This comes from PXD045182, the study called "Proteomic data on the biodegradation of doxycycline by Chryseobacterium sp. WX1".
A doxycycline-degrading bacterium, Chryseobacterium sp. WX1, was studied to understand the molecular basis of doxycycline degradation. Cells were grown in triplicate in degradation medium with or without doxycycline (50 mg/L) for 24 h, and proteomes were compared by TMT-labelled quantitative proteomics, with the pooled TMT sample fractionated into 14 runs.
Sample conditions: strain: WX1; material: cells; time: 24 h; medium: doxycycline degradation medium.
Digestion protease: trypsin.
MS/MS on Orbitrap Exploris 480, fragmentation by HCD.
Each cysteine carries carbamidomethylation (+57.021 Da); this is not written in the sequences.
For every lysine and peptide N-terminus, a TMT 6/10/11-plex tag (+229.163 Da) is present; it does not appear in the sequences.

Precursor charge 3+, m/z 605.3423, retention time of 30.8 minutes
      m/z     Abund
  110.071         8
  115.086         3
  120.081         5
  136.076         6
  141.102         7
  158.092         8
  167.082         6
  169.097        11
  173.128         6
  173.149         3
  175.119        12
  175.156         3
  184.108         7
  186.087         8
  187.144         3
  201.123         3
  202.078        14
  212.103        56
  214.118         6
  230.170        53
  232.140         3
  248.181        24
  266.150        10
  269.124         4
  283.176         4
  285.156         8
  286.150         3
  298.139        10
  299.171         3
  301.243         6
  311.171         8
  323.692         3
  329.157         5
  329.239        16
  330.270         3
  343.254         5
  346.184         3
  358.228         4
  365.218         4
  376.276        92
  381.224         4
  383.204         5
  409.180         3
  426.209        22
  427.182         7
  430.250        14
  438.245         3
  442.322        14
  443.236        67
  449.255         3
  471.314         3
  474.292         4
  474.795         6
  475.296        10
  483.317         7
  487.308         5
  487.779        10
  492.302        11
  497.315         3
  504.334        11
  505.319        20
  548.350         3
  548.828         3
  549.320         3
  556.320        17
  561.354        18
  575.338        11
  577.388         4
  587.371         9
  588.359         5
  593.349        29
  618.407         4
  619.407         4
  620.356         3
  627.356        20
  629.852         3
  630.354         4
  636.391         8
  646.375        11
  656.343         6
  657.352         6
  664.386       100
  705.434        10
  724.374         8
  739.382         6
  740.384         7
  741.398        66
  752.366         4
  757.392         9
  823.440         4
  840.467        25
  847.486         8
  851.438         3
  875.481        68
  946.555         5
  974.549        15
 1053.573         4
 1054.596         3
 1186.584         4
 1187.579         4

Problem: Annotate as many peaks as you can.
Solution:
| m/z | ion |
|---|---|
| 175.119 | y1+ |
| 232.140 | y2+ |
| 346.184 | y3+ |
| 443.236 | y4+ |
| 556.320 | y5+ |
| 627.356 | y6+ |
| 741.398 | y7+ |
| 840.467 | y8+ |
| 1053.573 | y10+ |
| 329.239 | b1+ |
| 492.302 | b2+ |
| 593.349 | b3+ |
| 664.386 | b4+ |
| 875.481 | b6+ |
| 974.549 | b7+ |
| 158.092 | y1-NH3+ |
| 329.157 | y3-NH3+ |
| 426.209 | y4-NH3+ |
| 724.374 | y7-NH3+ |
| 823.440 | y8-NH3+ |
| 474.292 | b2-H2O+ |
| 575.338 | b3-H2O+ |
| 646.375 | b4-H2O+ |
| 301.243 | a1+ |
| 636.391 | a4+ |
| 847.486 | a6+ |
| 946.555 | a7+ |
| 141.102 | internal-AP-CO |
| 169.097 | internal-AP |
| 184.108 | internal-PN-CO |
| 186.087 | internal-NA |
| 212.103 | internal-PN |
| 214.118 | internal-NV |
| 269.124 | internal-PNG |
| 285.156 | internal-VNA |
| 299.171 | internal-NAI |
| 311.171 | internal-PNV |
| 136.076 | immonium Y |
| 230.170 | tag ion |

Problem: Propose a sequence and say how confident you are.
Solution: VYTAPNVVNAIPNGR
Confidence: 99%
Close rivals: -

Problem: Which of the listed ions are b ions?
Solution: b1, b2, b3, b4, b6 and b7.

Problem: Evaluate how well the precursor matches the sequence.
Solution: Since the calculated m/z is 605.3423, the error works out to +0.1 ppm.

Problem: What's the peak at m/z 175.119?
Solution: m/z 175.119, ion y1+, the last residue (R), charge 1+.

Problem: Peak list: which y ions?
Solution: y1, y2, y3, y4, y5, y6, y7, y8 and y10.